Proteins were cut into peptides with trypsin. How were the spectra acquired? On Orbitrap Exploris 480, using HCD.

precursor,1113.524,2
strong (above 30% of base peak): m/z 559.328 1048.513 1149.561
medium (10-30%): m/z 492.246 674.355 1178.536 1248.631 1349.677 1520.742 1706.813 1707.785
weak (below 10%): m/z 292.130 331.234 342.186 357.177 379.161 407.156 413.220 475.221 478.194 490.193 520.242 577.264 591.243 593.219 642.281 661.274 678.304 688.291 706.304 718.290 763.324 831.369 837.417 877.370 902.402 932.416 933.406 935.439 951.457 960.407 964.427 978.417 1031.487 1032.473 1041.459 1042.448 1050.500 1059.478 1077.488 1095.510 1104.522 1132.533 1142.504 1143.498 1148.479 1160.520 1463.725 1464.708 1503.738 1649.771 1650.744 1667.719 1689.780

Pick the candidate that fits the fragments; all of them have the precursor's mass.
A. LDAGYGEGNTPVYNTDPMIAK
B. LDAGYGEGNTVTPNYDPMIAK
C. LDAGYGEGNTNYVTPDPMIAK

The answer is LDAGYGEGNTVTPNYDPMIAK, option B. Matched b and y ions per candidate: 18 for A, 24 for B and 18 for C.

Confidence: high
Peaks accounted for: int. AGY 292.130; y3 331.234; int. PMI 342.186; b4 357.177; int. DAGY 407.156; int. PMIA 413.220; int. PNYD 490.193; a5 492.246; b5 520.242; y5 559.328; b6 577.264; y6 674.355; b7-18 688.291; b7 706.304; int. PNYDPM 718.290; b8 763.324; y7 837.417; b9 877.370; y17^2 935.439; y8 951.457; b10-18 960.407; b10 978.417; y9-17 1031.487; y9 1048.513; b11-18 1059.478; b11 1077.488; p-18^2 1104.522; y10-17 1132.533; y10 1149.561; b12-18 1160.520; b12 1178.536; y11 1248.631; y12 1349.677; y13 1463.725; y14 1520.742; y15 1649.771; b16 1667.719; y16-17 1689.780; y16 1706.813